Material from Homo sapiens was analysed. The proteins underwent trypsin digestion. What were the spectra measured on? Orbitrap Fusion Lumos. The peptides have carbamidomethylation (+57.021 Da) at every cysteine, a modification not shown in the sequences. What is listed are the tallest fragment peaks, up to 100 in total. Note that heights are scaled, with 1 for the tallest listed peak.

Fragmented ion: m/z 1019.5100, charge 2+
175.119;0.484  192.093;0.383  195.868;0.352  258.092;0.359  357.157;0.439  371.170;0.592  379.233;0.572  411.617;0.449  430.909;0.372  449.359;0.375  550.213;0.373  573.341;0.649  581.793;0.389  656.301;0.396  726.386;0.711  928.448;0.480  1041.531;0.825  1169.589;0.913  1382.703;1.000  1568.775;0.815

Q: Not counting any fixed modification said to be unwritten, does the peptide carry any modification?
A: No, none to report.

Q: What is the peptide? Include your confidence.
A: LPCVWNVQLSDHTLAER, very high

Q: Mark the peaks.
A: 175.119 (y1) | 726.386 (y6) | 928.448 (y8) | 1041.531 (y9) | 1169.589 (y10) | 1382.703 (y12) | 1568.775 (y13) | 371.170 (b3) | 258.092 (int PC) | 357.157 (int PCV)

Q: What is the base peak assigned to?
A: m/z 1382.703 is labelled y12, which refers to the last 12 residues (NVQLSDHTLAER), charge 1+.